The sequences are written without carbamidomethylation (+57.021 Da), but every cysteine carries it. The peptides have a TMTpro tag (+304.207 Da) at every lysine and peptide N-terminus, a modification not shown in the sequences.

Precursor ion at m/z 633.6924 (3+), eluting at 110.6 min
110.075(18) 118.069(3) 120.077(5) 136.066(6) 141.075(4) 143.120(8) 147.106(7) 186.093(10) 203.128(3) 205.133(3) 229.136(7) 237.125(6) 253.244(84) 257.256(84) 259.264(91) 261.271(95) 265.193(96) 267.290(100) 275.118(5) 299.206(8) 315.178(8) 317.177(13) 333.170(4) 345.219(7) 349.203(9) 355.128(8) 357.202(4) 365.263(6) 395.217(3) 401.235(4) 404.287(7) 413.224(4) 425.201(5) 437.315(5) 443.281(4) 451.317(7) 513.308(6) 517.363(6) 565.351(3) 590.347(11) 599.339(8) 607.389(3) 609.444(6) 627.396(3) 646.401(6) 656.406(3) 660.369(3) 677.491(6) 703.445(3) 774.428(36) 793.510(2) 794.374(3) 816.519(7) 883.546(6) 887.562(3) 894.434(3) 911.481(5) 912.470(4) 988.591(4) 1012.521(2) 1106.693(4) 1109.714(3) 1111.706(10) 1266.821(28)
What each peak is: {"y4-NH3 2+": 237.13, "b1": 404.29, "b2": 517.36, "b3": 646.40, "y6": 660.37, "b5": 887.56, "y8-NH3": 894.43, "y8": 911.48, "b6": 988.59, "y9": 1012.52}
Best candidate: VLEQLTHNAVVESR - good, 90%
Mods: only the fixed ones
Monoisotopic mass: 1898.0546 Da
Precursor error: +0.4 ppm
Explained intensity: 5%
Bond coverage: 6 of 13
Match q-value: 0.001
Precursor neutral mass: 1898.055 Da

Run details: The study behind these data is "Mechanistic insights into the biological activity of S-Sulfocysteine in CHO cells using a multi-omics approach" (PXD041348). Sample source (organism): Cricetulus griseus. The digest was prepared with trypsin. Instrument for these spectra: timsTOF Pro.